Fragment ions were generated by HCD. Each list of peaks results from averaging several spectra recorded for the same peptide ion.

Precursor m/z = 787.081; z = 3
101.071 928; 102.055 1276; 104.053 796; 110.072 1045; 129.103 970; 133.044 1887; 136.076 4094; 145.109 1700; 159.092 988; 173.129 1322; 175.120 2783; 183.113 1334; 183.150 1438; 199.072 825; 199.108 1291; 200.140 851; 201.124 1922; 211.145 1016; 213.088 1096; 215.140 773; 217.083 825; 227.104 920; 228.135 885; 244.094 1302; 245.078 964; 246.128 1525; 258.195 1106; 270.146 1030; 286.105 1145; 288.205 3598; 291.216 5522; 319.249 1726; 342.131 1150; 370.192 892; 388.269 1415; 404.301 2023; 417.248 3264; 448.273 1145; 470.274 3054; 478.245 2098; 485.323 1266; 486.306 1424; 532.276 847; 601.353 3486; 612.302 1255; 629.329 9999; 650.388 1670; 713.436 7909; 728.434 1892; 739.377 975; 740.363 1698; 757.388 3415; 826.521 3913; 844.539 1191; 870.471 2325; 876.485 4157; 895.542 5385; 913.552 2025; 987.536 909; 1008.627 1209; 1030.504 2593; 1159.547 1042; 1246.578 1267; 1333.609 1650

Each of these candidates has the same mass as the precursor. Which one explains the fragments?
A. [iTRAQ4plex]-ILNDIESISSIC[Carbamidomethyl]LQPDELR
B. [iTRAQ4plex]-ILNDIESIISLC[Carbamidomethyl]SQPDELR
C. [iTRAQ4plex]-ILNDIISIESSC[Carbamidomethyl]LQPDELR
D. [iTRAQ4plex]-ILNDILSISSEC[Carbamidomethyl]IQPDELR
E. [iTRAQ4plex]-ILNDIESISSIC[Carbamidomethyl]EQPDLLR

The answer is [iTRAQ4plex]-ILNDILSISSEC[Carbamidomethyl]IQPDELR, option D.

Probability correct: 99%
Matched peaks: Q immonium at 101.071, E immonium at 102.055, C(cam) immonium at 133.044, tag ion at 145.109, internal-LS-CO at 173.129, y_1 at 175.120, internal-LS-H2O at 183.113, internal-SE-H2O at 199.072, internal-LN-CO at 200.140, internal-LS at 201.124, internal-PD at 213.088, internal-SE at 217.083, internal-LN at 228.135, internal-DE at 245.078, b_1 at 258.195, y_2 at 288.205, internal-PDE at 342.131, y_6-H2O++ at 370.192, y_3 at 417.248, b_3 at 485.323, y_4 at 532.276, y_5-NH3 at 612.302, y_5 at 629.329, b_5 at 713.436, y_6-H2O at 739.377, y_6-NH3 at 740.363, y_6 at 757.388, b_6 at 826.521, y_7 at 870.471, b_7-H2O at 895.542, b_7 at 913.552, b_8-H2O at 1008.627, y_8 at 1030.504, y_9 at 1159.547, y_10 at 1246.578, y_11 at 1333.609